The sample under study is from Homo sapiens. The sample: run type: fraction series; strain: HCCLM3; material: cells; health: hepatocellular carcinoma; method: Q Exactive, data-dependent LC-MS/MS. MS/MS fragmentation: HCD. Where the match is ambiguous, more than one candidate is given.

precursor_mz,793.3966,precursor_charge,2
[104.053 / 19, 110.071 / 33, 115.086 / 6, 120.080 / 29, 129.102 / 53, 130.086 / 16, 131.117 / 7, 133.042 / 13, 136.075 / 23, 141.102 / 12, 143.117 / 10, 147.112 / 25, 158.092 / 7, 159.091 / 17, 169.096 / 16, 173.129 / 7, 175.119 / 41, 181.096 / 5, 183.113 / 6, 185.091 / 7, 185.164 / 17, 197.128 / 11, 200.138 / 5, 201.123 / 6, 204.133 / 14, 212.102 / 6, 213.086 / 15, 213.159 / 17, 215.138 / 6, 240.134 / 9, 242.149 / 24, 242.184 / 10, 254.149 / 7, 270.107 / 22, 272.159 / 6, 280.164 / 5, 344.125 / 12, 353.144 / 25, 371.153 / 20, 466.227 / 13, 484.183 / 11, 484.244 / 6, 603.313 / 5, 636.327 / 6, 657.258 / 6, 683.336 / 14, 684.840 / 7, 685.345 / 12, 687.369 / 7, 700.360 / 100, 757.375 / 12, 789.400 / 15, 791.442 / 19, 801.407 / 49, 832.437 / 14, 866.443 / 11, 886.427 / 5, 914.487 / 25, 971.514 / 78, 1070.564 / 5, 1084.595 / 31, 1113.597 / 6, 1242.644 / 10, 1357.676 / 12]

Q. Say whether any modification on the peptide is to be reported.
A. No.

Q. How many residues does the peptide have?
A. Residue count: 15.

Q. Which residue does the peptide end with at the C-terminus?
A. Arginine, written R.

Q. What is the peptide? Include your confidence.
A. MPDGTLGLTPPTTER (99%)

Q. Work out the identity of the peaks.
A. imm. M = 104.053, y1-NH3 = 158.092, y1 = 175.119, internal GTL-H2O = 254.149, internal PDG = 270.107, internal GTL = 272.159, b3 = 344.125, internal PDGT = 371.153, b5-H2O = 484.183, y5 = 603.313, y6-NH3 = 683.336, y6 = 700.360, y7 = 801.407, b9 = 886.427, y8 = 914.487, y9 = 971.514, y10 = 1084.595, y12 = 1242.644, y13 = 1357.676

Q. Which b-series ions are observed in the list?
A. b3 and b9.

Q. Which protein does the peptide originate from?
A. Non-POU domain-containing octamer-binding protein (NONO, Q15233), residues 420 to 434.